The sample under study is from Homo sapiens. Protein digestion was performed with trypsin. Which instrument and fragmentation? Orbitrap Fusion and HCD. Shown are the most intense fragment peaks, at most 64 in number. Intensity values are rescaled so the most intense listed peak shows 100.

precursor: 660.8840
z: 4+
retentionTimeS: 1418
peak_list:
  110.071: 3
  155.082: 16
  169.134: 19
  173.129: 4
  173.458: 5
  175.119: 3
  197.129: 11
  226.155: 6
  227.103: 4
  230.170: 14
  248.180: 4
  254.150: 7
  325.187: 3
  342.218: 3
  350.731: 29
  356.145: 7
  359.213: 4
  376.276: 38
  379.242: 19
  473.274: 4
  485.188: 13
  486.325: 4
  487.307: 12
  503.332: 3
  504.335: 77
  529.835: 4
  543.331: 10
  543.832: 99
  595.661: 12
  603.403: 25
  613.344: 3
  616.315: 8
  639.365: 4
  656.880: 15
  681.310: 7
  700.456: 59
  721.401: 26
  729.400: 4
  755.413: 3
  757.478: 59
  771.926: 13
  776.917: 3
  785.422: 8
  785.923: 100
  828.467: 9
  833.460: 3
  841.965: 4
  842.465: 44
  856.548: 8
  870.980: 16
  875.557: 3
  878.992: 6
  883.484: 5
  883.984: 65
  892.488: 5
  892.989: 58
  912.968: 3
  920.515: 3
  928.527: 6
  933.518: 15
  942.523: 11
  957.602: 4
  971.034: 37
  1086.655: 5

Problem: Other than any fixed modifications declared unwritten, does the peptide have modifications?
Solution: Yes, it bears a TMT 6/10/11-plex tag on the N-terminus, a TMT 6/10/11-plex tag on K6 and a TMT 6/10/11-plex tag on K18.

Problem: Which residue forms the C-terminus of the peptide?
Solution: Residue: lysine (K).

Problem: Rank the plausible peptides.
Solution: [TMT6plex]-EAGELK[TMT6plex]PEEEITVGPVQK[TMT6plex] [high, 99%]

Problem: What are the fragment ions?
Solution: 785.923 (b10^2+); 543.832 (b6^2+); 504.335 (y2); 883.984 (b12-H2O^2+); 700.456 (y4); 757.478 (y5); 892.989 (b12^2+); 842.465 (b11^2+); 376.276 (y1); 971.034 (b14^2+); 350.731 (y4^2+); 721.401 (b9^2+); 603.403 (y3); 379.242 (y5^2+); 169.134 (int PV-CO); 155.082 (int GP); 933.518 (b13-H2O^2+); 656.880 (b8^2+); 230.170 (intact tag); 485.188 (int PEEE); 487.307 (y2-NH3); 942.523 (b13^2+); 197.129 (int PV); 856.548 (y6); 616.315 (b4); 254.150 (int VGP); 356.145 (int PEE); 1086.655 (b6); 359.213 (b1); 729.400 (b5); 227.103 (int PE); 957.602 (y7); 486.325 (y2-H2O); 325.187 (int PVQ); 776.917 (b10-H2O^2+); 833.460 (b11-H2O^2+); 342.218 (y4-NH3^2+)

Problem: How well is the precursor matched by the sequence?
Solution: Error in ppm: +3.0 (calculated m/z 660.8820).

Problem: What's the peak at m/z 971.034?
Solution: The m/z 971.034 peak is b14^2+, meaning the first 14 residues (EAGELKPEEEITVG), charge 2+.

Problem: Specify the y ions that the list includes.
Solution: y1, y2, y3, y4, y5, y6 and y7.